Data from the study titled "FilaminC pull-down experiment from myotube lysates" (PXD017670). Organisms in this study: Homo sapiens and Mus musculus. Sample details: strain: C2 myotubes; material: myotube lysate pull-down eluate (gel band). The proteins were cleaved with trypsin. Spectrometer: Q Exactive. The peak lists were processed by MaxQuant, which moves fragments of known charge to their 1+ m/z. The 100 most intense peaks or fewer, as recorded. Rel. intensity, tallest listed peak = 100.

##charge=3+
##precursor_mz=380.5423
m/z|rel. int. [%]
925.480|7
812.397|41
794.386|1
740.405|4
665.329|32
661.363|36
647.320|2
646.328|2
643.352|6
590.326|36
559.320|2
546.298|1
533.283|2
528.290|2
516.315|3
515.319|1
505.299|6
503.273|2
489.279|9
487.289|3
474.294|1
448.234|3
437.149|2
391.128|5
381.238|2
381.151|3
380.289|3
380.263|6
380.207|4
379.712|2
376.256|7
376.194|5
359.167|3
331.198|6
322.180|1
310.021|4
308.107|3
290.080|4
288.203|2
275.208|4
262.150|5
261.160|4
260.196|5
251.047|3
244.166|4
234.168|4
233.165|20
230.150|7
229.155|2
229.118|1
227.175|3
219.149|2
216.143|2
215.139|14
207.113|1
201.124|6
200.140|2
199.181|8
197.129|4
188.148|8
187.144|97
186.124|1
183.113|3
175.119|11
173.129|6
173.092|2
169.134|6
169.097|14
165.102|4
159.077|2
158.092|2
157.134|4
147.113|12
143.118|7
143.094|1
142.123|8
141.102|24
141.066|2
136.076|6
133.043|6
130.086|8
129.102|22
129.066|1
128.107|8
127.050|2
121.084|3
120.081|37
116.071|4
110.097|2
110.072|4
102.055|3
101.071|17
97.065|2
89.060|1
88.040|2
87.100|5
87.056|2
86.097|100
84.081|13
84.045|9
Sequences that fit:
- TIIFC(cam)ETKK (0.99)
Modified residues: carbamidomethylation on C5
Elemental formula: C51H86N12O15S
Calculated monoisotopic mass: 1138.6056 Da
Precursor error: -0.5 ppm
Bonds covered: 7 of 8
Stretches of unproven order: T1-I2
Annotation: immonium E-H2O 84.045, immonium K-NH3 84.081, immonium L/I 86.097, immonium L/I iso1 87.100, immonium E 102.055, immonium F 120.081, immonium F iso1 121.084, y1-H2O 129.102, y1-NH3 130.086, immonium C(cam) 133.043, y1 147.113, a2 187.144, a2 iso1 188.148, b2-H2O 197.129, int. II-CO 199.181, b2 215.139, b2 iso1 216.143, int. II 227.175, int. TK 230.150, int. IF-CO 233.165, int. IF-CO iso1 234.168, int. IF 261.160, y2 275.208, int. C(cam)E 290.080, int. FC(cam) 308.107, y3 376.256, int. C(cam)ET 391.128, int. FC(cam)E 437.149, y4-H2O 487.289, y4 505.299, y5-H2O 647.320, y5 665.329, y6-H2O 794.386, y6 812.397, y7 925.480